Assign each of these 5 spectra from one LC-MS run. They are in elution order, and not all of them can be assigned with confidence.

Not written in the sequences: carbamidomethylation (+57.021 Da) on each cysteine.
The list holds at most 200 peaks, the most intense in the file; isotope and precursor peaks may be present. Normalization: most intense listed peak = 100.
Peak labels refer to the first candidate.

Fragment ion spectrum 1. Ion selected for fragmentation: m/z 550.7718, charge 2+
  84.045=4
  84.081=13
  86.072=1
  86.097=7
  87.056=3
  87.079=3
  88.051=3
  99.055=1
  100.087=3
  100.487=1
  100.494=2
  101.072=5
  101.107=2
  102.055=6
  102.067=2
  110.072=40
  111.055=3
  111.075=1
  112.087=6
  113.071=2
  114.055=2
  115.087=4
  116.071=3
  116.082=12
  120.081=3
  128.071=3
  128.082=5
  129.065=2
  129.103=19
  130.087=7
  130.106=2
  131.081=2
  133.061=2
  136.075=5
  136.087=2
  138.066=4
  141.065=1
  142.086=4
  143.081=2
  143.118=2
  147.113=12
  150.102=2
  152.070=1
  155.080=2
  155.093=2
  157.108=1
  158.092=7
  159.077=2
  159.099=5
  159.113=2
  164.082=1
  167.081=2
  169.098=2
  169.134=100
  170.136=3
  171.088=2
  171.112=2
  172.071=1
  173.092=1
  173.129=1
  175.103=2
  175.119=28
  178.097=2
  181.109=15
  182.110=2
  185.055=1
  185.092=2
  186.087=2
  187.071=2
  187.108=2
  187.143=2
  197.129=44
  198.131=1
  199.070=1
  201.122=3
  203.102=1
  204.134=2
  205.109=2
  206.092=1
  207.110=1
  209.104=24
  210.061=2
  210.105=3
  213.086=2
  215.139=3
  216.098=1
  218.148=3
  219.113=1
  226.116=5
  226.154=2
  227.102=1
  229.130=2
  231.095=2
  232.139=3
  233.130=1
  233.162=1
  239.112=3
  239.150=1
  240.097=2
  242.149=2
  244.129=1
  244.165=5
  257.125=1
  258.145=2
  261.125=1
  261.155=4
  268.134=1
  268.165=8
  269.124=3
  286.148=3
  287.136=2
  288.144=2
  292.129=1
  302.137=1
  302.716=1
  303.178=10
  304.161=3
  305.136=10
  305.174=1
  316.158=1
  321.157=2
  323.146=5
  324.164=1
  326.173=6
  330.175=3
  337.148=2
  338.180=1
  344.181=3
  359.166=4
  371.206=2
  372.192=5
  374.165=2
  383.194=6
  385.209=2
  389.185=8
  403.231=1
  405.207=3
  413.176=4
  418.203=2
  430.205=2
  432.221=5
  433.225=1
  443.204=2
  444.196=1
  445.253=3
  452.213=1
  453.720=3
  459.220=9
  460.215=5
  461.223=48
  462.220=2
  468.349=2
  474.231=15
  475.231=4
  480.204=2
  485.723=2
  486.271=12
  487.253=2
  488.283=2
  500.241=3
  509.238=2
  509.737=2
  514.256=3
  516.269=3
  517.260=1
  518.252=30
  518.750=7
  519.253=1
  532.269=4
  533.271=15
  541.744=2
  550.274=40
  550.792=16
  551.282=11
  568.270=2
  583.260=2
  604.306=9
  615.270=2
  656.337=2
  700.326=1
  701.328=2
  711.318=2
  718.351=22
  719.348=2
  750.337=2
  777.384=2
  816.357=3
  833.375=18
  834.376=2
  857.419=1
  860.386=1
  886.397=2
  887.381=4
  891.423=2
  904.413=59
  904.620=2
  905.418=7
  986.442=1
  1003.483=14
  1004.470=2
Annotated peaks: nothing assigned
Possible sequences: unidentified
Measured neutral mass: 1099.529 Da

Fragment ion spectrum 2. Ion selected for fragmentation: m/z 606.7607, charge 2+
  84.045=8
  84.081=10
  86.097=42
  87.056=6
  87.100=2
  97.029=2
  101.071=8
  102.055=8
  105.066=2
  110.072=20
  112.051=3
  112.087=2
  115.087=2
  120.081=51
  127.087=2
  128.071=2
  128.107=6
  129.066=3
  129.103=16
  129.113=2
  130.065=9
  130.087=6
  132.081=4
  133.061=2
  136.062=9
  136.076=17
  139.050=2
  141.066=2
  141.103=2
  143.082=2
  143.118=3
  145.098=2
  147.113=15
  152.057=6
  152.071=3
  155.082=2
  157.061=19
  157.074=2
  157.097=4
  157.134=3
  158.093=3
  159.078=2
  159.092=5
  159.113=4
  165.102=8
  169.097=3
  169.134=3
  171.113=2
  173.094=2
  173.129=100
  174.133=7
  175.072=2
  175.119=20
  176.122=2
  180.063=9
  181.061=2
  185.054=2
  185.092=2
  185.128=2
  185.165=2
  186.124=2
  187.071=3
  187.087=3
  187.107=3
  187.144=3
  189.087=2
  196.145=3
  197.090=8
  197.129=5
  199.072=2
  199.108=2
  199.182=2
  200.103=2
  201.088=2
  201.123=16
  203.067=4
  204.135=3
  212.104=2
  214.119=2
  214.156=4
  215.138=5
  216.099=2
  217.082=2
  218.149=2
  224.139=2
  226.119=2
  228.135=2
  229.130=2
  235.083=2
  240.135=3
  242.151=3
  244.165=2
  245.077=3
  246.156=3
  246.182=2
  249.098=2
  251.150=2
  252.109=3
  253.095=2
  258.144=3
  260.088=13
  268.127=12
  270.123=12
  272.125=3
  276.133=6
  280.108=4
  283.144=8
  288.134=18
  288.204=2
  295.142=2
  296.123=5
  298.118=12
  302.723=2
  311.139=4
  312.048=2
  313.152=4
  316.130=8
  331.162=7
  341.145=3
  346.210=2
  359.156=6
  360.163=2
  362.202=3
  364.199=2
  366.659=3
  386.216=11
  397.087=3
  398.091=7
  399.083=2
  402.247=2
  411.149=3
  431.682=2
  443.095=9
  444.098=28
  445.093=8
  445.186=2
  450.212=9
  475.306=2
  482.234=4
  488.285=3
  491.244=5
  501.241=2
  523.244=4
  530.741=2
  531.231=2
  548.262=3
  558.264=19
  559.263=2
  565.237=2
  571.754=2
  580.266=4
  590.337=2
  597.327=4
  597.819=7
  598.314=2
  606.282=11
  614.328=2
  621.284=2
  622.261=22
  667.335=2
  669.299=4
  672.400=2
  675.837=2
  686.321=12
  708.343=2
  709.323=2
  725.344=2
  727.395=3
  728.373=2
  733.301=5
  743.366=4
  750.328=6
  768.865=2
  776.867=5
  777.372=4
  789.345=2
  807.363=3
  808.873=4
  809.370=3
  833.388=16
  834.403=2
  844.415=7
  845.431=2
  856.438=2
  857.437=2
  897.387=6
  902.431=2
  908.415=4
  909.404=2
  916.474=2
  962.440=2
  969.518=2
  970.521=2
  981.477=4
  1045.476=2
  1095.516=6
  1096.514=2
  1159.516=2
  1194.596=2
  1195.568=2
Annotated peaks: 84.045 (imm. E-H2O) | 101.071 (imm. Q) | 102.055 (a1) | 112.087 (imm. R-NH3) | 120.081 (imm. F) | 129.113 (imm. R) | 158.093 (y1-NH3) | 159.092 (imm. W) | 175.119 (y1) | 176.122 (y1 isotope) | 229.130 (y2-NH3) | 246.156 (y2) | 288.134 (a2) | 298.118 (b2-H2O) | 316.130 (b2) | 366.659 (y7-H2O^2) | 386.216 (y4-CH4SO) | 445.186 (b3-H2O) | 450.212 (y4) | 501.241 (y5-CH4SO) | 558.264 (y6-CH4SO) | 559.263 (y6-CH4SO isotope) | 565.237 (y5) | 622.261 (y6) | 686.321 (y7-CH4SO) | 733.301 (y7-NH3) | 750.328 (y7) | 833.388 (y8-CH4SO) | 897.387 (y8)
Possible sequences:
* EWFQGDGM[+15.9949]AR: high, 90%
Modified residues: oxidation on M8
Molecular formula: C52H73N15O17S
Measured neutral mass: 1211.507 Da

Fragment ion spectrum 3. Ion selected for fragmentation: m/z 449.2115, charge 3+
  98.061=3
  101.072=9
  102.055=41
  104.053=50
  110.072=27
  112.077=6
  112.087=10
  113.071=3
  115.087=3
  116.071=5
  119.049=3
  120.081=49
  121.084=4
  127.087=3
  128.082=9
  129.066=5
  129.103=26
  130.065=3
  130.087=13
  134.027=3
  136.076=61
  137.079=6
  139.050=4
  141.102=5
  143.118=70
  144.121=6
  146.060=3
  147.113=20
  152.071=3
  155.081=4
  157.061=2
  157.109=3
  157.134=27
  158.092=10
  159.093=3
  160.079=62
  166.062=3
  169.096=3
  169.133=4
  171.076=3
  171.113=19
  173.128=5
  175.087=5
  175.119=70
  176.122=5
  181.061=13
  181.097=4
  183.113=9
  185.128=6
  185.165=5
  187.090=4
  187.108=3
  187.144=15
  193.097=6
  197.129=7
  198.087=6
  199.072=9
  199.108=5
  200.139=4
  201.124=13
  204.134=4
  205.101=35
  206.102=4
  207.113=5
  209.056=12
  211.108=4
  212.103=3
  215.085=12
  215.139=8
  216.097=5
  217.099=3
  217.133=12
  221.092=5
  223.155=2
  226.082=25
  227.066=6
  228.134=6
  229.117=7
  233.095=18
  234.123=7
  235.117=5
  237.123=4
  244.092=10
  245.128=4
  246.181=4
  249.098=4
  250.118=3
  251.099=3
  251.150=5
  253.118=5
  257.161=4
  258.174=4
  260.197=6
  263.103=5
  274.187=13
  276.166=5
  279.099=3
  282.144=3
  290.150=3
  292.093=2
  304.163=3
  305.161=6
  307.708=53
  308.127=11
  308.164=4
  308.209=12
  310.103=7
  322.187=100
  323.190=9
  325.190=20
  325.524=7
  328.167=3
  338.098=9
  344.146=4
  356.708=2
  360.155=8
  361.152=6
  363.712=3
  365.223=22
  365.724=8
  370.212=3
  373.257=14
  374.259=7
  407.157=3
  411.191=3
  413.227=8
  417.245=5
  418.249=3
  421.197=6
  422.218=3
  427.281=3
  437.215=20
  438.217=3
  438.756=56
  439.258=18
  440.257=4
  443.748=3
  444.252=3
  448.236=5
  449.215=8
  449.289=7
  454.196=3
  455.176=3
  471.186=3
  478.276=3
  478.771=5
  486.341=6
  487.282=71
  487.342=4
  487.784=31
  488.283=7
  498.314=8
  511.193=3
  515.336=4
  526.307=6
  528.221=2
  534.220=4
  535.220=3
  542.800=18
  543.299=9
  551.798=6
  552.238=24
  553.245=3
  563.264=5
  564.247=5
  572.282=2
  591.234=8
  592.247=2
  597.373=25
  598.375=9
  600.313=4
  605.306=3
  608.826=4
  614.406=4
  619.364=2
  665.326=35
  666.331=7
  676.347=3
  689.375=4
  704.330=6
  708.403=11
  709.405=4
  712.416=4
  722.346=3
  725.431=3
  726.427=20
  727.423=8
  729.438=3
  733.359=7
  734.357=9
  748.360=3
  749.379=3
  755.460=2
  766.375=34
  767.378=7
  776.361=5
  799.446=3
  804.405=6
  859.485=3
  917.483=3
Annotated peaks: nothing assigned
Possible sequences: unidentified
Measured neutral mass: 1344.613 Da

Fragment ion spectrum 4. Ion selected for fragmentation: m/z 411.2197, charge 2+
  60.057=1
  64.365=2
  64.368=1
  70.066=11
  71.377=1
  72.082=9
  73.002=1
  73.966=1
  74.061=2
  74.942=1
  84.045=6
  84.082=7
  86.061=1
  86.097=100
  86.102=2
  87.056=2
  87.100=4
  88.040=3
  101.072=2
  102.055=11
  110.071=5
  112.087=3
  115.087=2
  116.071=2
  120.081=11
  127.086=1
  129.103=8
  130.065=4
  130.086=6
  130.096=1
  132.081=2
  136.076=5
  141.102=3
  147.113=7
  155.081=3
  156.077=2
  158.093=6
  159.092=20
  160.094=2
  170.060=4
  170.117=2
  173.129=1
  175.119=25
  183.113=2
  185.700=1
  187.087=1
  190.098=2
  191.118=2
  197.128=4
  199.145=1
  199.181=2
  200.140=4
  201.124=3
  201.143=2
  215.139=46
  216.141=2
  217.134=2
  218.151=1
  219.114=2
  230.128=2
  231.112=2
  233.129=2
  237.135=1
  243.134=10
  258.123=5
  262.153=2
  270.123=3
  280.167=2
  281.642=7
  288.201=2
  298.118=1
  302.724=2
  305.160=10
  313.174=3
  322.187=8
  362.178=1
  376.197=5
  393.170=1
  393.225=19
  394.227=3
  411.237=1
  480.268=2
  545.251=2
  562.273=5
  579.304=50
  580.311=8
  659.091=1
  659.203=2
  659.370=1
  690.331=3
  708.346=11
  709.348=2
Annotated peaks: nothing assigned
Possible sequences: no confident match
Measured neutral mass: 820.425 Da

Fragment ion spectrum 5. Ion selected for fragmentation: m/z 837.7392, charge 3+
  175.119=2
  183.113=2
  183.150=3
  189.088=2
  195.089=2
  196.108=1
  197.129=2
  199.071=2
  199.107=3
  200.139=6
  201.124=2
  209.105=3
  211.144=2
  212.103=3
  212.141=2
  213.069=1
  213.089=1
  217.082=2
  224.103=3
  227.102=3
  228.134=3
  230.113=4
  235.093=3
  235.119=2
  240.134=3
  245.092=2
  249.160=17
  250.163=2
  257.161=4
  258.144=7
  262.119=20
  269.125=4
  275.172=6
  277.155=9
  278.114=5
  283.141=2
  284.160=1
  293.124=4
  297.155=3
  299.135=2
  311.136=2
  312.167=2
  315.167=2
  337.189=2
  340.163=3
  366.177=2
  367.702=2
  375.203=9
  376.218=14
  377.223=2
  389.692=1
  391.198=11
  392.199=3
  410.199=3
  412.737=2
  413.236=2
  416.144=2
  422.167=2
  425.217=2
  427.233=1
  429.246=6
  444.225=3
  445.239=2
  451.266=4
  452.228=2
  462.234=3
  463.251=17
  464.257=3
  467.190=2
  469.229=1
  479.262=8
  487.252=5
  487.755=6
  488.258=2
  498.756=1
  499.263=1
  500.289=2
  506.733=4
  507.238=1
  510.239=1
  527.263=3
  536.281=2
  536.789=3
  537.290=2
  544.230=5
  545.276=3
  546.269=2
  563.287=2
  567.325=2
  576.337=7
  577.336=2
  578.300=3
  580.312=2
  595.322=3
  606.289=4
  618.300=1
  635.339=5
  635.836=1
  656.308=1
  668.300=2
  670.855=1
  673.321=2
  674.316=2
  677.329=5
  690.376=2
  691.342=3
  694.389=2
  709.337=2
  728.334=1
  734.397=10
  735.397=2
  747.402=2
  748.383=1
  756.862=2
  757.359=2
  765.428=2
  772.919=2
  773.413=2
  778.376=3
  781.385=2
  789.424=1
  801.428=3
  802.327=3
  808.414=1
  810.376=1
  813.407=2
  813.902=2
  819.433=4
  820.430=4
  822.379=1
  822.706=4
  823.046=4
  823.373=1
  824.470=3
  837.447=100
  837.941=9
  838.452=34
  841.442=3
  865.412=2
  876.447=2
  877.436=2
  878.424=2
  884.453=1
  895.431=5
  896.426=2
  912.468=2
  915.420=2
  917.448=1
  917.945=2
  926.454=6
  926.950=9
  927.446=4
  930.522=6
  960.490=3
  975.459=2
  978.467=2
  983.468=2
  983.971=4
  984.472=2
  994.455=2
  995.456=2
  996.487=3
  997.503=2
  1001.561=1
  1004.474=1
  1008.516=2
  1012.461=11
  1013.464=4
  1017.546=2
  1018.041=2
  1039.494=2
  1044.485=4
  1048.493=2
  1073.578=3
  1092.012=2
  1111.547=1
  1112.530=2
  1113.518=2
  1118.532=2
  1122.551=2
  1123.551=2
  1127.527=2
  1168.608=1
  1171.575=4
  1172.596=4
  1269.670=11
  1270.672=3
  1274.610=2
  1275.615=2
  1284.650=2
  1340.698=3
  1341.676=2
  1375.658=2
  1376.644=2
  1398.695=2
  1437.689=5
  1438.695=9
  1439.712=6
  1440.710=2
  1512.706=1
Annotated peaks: 217.082 (y2-H2O) | 235.093 (y2) | 249.160 (a2) | 250.163 (a2 isotope) | 277.155 (b2) | 297.155 (internal NIS-H2O) | 315.167 (internal NIS) | 391.198 (b3) | 392.199 (b3 isotope) | 467.190 (internal EEHA) | 469.229 (internal PIEE) | 487.252 (b4-NH3) | 488.258 (b4-NH3 isotope) | 506.733 (y9^2) | 507.238 (y9^2 isotope) | 544.230 (y5) | 606.289 (internal PIEEH) | 677.329 (internal PIEEHA) | 690.376 (b6) | 691.342 (b13-NH3^2) | 728.334 (y13^2) | 747.402 (b7) | 802.327 (y7) | 884.453 (b8) | 915.420 (y8) | 994.455 (y9-H2O) | 995.456 (y19-H2O^2) | 1004.474 (y19^2) | 1012.461 (y9) | 1013.464 (y9 isotope) | 1113.518 (y10) | 1171.575 (b11) | 1284.650 (b12) | 1398.695 (b13)
Possible sequences:
* IYNISVGHATDLNTPIEEHATSE: high, 90%
Modified residues: none
Molecular formula: C108H167N29O40
Measured neutral mass: 2510.196 Da
Probably mixed in: GGGPPLPGAAQGIVAPGGGAPVPHAPANK [z=3] - 269.125 (b4) | 366.177 (b5) | 429.246 (y4) | 479.262 (b6) | 734.397 (y7) | 930.522 (y9) | 960.490 (b12) | 1073.578 (b13) | 1269.670 (y14)

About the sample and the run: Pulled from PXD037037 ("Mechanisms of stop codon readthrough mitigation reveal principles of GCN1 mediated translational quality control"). Species listed for the study: Caenorhabditis elegans and Homo sapiens. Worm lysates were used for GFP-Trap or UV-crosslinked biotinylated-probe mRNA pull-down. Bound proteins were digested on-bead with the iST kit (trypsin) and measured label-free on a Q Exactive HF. Proteolytic enzyme: trypsin. Instrument = Q Exactive HF; fragmentation = HCD.